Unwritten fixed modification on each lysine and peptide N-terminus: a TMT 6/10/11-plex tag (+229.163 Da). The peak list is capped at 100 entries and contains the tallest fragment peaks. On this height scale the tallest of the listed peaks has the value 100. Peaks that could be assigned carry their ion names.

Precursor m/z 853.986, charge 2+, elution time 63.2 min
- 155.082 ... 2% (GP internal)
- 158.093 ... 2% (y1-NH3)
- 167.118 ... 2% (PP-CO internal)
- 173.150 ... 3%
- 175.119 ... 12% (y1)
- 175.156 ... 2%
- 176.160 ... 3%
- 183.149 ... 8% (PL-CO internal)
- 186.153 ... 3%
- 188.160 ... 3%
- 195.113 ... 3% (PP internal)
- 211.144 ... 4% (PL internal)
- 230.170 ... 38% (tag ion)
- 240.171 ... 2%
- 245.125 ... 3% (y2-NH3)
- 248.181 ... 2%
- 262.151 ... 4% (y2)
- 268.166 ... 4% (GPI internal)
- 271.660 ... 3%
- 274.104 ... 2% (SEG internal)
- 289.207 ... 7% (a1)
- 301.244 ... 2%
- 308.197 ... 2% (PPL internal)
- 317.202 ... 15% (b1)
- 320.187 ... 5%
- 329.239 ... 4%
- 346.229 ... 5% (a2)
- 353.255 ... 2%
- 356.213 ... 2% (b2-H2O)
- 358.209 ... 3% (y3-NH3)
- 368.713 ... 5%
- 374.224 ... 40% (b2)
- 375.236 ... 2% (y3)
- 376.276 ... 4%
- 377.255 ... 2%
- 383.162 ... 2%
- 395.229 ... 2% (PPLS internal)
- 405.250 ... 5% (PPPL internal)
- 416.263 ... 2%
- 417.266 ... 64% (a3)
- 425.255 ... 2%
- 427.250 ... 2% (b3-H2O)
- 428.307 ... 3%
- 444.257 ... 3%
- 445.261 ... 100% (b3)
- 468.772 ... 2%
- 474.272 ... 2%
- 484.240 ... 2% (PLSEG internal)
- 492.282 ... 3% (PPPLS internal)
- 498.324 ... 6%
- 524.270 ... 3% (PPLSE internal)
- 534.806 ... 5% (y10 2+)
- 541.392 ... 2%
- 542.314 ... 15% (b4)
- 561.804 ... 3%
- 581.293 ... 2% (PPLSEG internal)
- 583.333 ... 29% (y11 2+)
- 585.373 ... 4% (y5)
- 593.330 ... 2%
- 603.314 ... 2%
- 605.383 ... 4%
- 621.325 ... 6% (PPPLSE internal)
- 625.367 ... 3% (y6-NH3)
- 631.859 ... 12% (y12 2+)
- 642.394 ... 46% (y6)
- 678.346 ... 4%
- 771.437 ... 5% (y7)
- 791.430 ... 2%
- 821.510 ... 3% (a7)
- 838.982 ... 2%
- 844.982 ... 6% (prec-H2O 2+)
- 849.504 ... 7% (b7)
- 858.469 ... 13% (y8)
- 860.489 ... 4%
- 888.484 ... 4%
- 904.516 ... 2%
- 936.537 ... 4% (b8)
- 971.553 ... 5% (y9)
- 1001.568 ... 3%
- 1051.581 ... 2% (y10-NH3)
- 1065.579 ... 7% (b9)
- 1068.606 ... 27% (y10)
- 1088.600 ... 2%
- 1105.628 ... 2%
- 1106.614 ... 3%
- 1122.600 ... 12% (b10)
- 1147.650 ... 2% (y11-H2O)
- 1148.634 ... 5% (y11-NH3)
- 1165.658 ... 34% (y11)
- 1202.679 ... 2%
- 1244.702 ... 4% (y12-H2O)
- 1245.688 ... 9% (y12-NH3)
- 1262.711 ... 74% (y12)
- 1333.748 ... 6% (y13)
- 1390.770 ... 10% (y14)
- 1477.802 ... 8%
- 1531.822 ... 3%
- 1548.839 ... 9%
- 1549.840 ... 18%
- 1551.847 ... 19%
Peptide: SGAPPPLSEGPIISR (very high, 99%)
Mods: only the fixed ones | Formula: C73[13C]4H128N19[15N]O23 | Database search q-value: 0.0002 | Taxon: Drosophila melanogaster | Observed mass: 1705.957 Da | Order taken from the database: P11-I12

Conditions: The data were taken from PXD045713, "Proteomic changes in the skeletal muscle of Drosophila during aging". Species sampled: Drosophila melanogaster. Sample details: run type: fraction series; strain: w1118; material: thorax (skeletal muscle), male; mixed conditions: age 1 week and 8 weeks; fraction: 14. Protein digestion was performed with trypsin. MS/MS on Orbitrap Fusion, fragmentation by HCD.